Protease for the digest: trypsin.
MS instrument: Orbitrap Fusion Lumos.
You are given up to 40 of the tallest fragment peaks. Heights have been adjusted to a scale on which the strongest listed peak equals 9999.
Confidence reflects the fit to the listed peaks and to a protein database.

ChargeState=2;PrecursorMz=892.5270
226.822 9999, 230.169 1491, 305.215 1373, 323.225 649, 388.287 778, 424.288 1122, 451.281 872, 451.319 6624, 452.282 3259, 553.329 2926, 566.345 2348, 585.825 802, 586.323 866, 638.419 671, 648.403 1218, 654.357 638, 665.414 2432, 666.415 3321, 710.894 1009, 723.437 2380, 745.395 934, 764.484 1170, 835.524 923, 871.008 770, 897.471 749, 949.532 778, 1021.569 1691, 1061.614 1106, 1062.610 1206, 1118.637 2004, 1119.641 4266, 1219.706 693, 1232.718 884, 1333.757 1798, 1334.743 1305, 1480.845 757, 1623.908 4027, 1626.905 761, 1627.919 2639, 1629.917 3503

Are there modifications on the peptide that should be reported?
Yes. Modification entry: a TMTpro tag on the N-terminus and a TMTpro tag on K11.

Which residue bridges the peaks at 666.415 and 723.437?
Here the gap is 57.022, a match for glycine (G) with its residue mass of 57.021.

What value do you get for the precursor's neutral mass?
Taking the proton mass 1.00728 off the m/z and then multiplying by 2 gives 1783.039 Da.

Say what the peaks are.
451.319 → y1
1119.641 → b8
666.415 → b3
452.282 → b1
553.329 → b2
665.414 → y3
723.437 → b4
566.345 → y2
1118.637 → y8
305.215 → cleaved tag
648.403 → b3-H2O
1062.610 → y7+i
764.484 → y4
424.288 → a1
1061.614 → y7
835.524 → y5
949.532 → b6
638.419 → a3

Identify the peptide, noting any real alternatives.
(+304.21)-FTLGPEAVVDK(+304.21) [99%]

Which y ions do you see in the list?
y1, y2, y3, y4, y5, y7 and y8.

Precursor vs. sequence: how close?
The expected m/z is 892.5261, making the error +1.0 ppm.

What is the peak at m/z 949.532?
Identity of m/z 949.532: b6 - the first 6 residues (FTLGPE), charge 1+.

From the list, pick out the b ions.
b1, b2, b3, b4, b6 and b8.